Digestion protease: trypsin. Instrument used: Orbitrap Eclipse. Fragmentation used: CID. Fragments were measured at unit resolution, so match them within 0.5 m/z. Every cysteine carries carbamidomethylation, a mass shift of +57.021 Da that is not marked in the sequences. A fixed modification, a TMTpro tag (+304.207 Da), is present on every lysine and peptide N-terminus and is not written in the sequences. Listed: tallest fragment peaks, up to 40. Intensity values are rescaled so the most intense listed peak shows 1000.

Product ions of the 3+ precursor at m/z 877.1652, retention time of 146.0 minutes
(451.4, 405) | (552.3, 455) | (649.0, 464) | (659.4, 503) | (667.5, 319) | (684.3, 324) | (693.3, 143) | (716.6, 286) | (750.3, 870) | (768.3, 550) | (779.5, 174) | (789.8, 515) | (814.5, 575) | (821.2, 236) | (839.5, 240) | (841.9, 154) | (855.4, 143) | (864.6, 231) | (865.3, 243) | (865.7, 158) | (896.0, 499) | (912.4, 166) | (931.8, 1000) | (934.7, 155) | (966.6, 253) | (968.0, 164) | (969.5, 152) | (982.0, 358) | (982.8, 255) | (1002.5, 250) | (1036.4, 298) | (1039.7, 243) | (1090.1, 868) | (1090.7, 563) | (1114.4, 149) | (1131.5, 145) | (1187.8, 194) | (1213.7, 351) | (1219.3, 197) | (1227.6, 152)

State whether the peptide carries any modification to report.
None.

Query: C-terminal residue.
K = lysine.

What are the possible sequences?
GLALGPGPFVTALEYATDTK
ID confidence: very high, 99%

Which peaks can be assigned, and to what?
y1 (451.4), y2 (552.3), y3 (667.5), y4 (768.3), y5 (839.5), y6 (1002.5), y7 (1131.5), b4 (659.4), b5 (716.6), b10 (1213.7), b12++ (693.3), b13++ (750.3), b14++ (814.5), b15++ (896.0), b16++ (931.8), b17++ (982.0), b18++ (1039.7), b19++ (1090.1), y8-NH3 (1227.6), b11-H2O++ (649.0), b12-H2O++ (684.3)

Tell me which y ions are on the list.
y1, y2, y3, y4, y5, y6 and y7.

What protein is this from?
Haloacid dehalogenase-like hydrolase domain-containing protein 2 (Hdhd2, Q3UGR5), residues 154 to 173.

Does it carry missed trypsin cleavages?
No missed sites.

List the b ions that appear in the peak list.
b4, b5, b10, b12, b13, b14, b15, b16, b17, b18 and b19.